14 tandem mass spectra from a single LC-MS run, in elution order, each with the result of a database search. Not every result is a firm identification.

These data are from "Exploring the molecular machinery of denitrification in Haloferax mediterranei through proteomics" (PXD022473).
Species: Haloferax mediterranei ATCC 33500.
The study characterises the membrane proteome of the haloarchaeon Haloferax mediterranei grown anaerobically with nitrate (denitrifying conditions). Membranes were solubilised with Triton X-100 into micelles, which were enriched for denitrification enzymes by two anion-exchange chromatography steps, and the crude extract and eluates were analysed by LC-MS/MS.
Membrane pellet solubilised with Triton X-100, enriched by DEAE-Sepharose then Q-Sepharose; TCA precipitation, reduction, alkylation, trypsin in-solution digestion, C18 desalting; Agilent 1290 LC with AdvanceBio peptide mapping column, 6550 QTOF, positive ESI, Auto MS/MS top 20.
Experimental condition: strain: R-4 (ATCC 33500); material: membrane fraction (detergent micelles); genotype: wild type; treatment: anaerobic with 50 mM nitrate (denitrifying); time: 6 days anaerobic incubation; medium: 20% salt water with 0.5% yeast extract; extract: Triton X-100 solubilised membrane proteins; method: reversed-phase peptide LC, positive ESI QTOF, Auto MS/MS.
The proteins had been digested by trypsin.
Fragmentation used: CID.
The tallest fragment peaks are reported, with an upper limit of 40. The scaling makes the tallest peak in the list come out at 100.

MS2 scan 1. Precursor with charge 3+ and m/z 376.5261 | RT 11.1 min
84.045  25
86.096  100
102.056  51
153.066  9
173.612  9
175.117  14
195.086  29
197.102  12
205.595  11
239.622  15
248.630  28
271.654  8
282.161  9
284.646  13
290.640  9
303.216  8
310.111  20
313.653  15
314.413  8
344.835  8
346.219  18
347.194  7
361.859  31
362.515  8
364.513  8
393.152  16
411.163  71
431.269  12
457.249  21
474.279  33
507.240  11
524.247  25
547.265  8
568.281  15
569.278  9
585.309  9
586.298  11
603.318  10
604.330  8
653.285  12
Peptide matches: unidentified

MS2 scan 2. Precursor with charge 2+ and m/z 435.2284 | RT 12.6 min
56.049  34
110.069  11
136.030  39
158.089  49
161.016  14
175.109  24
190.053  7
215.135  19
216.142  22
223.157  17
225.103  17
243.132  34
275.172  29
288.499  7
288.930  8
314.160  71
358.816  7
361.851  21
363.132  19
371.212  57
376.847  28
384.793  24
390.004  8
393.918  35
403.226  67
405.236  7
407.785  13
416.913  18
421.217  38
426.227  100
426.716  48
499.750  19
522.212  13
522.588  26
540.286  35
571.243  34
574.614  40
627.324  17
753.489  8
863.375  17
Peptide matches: no confident match

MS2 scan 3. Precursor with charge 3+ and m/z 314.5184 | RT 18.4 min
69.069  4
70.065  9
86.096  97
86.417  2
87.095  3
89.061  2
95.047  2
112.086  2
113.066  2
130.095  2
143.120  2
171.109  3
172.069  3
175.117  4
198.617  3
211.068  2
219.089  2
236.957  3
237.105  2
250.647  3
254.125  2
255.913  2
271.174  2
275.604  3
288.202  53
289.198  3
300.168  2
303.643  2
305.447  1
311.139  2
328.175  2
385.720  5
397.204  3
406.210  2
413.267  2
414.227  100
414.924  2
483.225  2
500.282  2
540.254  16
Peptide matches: not identified

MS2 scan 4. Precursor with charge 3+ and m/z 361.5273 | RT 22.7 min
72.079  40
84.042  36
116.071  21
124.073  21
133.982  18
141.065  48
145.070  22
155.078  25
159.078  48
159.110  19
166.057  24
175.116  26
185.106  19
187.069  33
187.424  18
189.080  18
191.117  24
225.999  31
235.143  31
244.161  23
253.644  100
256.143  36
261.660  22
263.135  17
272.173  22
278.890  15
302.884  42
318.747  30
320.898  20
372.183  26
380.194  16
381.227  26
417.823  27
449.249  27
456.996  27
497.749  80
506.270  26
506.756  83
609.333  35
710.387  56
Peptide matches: unknown

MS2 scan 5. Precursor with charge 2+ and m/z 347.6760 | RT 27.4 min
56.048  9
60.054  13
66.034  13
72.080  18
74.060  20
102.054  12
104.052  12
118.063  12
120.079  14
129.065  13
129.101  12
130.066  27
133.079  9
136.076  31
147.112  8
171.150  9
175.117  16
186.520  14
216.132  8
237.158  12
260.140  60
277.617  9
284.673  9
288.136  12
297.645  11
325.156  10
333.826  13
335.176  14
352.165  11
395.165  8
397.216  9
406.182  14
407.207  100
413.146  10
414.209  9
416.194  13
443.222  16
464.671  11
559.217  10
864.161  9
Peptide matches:
  TSGTSGGK (prob. 0.40)
Peak annotations:
| m/z | ion |
|---|---|
| 74.06 | a1 |
| 129.10 | y1-H2O |
| 147.11 | y1 |

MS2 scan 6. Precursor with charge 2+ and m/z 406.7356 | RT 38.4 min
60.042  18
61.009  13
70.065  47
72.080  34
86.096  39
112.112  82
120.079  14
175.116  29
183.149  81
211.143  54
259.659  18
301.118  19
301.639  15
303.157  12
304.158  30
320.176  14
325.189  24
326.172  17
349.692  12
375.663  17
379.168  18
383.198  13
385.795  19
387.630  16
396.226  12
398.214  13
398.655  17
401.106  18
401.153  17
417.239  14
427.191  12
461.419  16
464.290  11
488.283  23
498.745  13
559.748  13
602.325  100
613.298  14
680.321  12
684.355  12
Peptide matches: unassigned

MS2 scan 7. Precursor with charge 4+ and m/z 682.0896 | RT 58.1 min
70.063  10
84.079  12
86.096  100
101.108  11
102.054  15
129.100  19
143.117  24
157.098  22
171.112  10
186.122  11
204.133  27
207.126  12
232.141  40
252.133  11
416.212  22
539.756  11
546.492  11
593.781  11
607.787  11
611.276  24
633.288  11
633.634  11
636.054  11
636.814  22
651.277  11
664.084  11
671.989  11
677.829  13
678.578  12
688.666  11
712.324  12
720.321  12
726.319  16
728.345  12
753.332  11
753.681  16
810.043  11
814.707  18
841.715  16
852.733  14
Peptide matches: unknown

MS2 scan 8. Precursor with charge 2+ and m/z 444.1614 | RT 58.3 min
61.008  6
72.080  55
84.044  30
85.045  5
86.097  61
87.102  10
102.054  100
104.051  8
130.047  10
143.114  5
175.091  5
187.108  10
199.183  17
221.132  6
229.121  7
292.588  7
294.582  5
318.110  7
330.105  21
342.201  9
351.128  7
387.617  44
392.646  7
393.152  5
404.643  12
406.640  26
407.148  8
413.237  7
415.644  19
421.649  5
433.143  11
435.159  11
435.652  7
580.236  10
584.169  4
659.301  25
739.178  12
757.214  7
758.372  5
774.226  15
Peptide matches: not identified

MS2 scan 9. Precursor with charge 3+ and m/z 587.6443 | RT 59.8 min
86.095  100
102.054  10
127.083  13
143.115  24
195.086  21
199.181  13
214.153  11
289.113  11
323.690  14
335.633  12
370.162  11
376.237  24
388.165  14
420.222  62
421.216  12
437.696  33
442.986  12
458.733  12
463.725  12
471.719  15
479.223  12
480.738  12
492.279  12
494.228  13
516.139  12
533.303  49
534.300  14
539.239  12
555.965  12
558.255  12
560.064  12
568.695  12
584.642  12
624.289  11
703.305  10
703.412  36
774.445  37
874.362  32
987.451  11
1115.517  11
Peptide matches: not identified

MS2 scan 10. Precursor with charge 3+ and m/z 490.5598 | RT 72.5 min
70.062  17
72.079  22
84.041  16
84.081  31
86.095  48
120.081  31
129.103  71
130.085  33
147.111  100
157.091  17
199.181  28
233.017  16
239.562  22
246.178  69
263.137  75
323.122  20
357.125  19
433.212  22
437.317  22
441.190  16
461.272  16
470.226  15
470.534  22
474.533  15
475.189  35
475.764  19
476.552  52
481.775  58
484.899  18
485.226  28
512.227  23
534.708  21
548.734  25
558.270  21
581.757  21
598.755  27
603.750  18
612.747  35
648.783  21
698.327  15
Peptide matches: none found

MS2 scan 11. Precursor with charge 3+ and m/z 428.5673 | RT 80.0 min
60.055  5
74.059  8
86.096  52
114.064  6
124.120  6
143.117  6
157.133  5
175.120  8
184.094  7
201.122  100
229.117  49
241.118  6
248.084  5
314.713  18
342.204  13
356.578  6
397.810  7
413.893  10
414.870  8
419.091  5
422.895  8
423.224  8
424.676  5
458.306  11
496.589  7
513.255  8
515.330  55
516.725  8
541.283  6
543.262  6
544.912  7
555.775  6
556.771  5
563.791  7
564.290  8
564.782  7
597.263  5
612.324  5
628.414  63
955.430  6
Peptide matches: no confident match

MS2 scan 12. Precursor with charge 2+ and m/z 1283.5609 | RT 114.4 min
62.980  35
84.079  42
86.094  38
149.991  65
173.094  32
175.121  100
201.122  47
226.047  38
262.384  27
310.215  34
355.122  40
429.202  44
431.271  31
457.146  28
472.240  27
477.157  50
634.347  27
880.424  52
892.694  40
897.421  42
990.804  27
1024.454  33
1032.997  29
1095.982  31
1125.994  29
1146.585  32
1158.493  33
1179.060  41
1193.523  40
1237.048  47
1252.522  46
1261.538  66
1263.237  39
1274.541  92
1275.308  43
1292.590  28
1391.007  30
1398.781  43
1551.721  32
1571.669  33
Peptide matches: not identified

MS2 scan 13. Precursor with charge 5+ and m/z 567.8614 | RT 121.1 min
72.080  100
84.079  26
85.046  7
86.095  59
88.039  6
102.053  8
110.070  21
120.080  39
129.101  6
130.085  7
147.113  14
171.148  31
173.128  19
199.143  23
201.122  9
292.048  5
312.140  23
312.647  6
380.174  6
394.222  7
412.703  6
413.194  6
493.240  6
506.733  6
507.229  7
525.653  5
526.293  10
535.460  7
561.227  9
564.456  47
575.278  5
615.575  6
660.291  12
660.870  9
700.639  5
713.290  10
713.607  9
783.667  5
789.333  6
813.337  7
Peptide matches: no reliable match

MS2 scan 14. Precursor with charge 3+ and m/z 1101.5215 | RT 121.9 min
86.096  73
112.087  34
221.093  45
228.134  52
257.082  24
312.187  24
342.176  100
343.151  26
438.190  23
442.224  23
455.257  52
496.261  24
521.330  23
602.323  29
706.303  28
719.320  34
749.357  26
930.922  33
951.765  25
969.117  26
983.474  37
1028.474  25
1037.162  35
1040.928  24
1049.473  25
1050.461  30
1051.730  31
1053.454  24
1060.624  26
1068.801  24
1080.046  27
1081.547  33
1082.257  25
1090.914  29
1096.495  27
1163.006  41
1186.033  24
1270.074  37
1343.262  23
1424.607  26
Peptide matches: not identified